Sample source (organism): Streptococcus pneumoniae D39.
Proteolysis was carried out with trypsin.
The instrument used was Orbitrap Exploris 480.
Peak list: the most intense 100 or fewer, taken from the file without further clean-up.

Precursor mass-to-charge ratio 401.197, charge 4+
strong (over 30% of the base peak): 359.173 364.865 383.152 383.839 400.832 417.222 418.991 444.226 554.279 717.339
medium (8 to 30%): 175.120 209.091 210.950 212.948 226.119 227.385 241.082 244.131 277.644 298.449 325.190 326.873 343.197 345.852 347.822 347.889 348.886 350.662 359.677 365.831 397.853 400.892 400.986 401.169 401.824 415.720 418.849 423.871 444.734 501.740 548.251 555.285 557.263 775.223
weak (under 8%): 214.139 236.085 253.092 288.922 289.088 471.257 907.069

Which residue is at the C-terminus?
Arginine, written R.

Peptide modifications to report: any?
No, none to report.

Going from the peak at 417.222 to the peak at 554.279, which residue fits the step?
Peak-to-peak difference 137.057; matches histidine (H), residue mass 137.059.

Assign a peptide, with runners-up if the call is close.
1. DKVQEDGLYHQNR	almost certain, 99%

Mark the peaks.
y1 175.120, y3 417.222, y4 554.279, y4²⁺ 277.644, y5 717.339, y5²⁺ 359.173, y6²⁺ 415.720, y7²⁺ 444.226, y8²⁺ 501.740, b2 244.131, b3 343.197, b4 471.257, y5-NH3²⁺ 350.662, y9-H2O²⁺ 557.263, b2-H2O 226.119, b3-H2O 325.190, y5²⁺ 13C 359.677, y4 13C 555.285

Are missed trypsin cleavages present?
Total missed: 1 (after K2).

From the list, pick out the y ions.
y1, y3, y4, y5, y6, y7 and y8.

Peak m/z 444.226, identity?
For m/z 444.226, the assignment is y7²⁺: the last 7 residues (GLYHQNR), charge 2+.